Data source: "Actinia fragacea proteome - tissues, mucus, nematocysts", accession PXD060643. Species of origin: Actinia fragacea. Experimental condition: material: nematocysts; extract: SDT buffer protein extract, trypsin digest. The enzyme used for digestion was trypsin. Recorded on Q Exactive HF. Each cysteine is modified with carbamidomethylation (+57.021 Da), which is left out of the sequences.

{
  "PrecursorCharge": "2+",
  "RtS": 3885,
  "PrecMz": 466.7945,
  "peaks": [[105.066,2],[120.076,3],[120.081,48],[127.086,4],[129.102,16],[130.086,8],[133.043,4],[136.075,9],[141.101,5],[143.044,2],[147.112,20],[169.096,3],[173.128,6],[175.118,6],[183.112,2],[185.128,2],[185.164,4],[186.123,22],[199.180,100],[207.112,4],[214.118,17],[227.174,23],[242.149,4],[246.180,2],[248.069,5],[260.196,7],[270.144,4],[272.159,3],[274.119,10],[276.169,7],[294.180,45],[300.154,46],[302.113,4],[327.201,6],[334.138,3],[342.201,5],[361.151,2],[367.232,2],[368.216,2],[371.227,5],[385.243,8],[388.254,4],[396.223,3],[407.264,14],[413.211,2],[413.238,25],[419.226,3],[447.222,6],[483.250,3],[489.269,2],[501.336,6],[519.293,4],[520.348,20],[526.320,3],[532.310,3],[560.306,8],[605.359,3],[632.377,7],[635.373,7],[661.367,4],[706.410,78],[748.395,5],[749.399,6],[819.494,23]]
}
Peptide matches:
* IIADLLFK (99%)
Error: +0.2 ppm | Matched intensity: 70% | Bond coverage: 7 of 7 | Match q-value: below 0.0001
Ions assigned: [(120.081, "imm. F"), (129.102, "y1-H2O"), (130.086, "y1-NH3"), (147.112, "y1"), (185.128, "int IA"), (199.180, "a2"), (227.174, "b2"), (276.169, "y2-H2O"), (294.180, "y2"), (300.154, "int IAD"), (342.201, "int DLL"), (385.243, "a4"), (407.264, "y3"), (413.238, "b4"), (489.269, "int DLLF"), (520.348, "y4"), (526.320, "b5"), (635.373, "y5"), (706.410, "y6"), (819.494, "y7")]